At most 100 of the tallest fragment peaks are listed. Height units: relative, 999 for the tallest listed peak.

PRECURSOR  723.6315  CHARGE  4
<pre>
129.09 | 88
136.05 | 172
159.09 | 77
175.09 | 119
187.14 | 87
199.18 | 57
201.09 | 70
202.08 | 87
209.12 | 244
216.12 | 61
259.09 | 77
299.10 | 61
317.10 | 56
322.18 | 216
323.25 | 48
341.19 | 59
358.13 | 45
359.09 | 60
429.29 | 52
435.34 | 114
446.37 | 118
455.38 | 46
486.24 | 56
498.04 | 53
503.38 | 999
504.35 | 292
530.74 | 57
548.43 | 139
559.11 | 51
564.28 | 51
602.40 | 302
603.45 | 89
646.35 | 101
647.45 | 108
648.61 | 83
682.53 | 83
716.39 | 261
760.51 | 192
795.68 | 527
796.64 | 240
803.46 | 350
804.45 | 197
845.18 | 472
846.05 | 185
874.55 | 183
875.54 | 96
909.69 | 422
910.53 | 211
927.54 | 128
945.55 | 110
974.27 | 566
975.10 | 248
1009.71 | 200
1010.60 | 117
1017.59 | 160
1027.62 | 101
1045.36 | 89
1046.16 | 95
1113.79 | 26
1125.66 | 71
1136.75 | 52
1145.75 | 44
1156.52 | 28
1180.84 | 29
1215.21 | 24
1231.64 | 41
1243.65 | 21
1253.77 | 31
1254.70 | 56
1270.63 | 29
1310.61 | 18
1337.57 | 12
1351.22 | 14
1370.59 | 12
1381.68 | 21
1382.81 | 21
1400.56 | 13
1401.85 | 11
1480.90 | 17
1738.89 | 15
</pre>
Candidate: AHLLLTDYVVQHQAVEEAASNVGSLAR (99%)
Elemental formula: C126H203N37O41 | Calculated monoisotopic mass: 2890.4937 Da | Precursor mass error: +1.1 ppm | Matched intensity: 66% | Backbone bonds with an ion: 18 of 26 | Protein's organism: Mus musculus | Stretches of unproven order: A1-H2, T6-Y8, H12-A14, S24-A26
Peak labels:
136.05: imm. Y
175.09: y1
209.12: b2
322.18: b3
341.19: y3-H2O
429.29: y4-NH3
435.34: b4
446.37: y4
486.24: y5-NH3
503.38: y5
504.35: y5 M+1
548.43: b5
602.40: y6
603.45: y6 M+1
716.39: y7
795.68: b14++
803.46: y8
804.45: y8 M+1
845.18: b15++
874.55: y9
875.54: y9 M+1
909.69: b16++
927.54: b8
945.55: y10
974.27: b17++
1009.71: b18++
1045.36: b19++
1125.66: b10
1136.75: b21-H2O++
1145.75: b21++
1253.77: b11

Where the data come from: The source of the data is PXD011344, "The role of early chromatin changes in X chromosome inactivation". The sample is from Mus musculus. Experimental condition: strain: TX1072 female embryonic stem cell line or derived clone; material: embryonic stem cell nuclear extract; extract: anti-FLAG immunoprecipitation, on-bead digest. The sample was digested using trypsin. Run on Orbitrap Fusion, fragmented with HCD. Expect fragment mass errors of up to 0.5 m/z.